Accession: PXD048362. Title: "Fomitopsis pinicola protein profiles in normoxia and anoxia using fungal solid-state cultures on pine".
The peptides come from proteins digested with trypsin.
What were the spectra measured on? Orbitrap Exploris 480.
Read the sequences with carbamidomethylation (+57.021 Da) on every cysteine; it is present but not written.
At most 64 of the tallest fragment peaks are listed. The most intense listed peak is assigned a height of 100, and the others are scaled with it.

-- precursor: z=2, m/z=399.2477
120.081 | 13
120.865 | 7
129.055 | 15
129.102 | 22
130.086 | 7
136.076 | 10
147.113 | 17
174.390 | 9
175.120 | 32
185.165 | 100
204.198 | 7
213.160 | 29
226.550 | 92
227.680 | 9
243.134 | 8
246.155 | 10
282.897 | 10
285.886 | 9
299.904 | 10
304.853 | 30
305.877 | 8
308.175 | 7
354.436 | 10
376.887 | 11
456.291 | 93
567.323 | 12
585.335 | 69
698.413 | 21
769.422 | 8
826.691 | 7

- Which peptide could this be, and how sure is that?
  VIEPIAR
Posterior probability: 99%

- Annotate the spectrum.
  [(185.165, "a2"), (456.291, "y4"), (585.335, "y5"), (175.120, "y1"), (213.160, "b2"), (698.413, "y6"), (567.323, "y5-H2O"), (246.155, "y2"), (243.134, "internal IE")]

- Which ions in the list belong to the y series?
  y1, y2, y4, y5 and y6.

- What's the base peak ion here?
  The m/z 185.165 peak is a2, meaning the first 2 residues (VI), charge 1+, minus CO.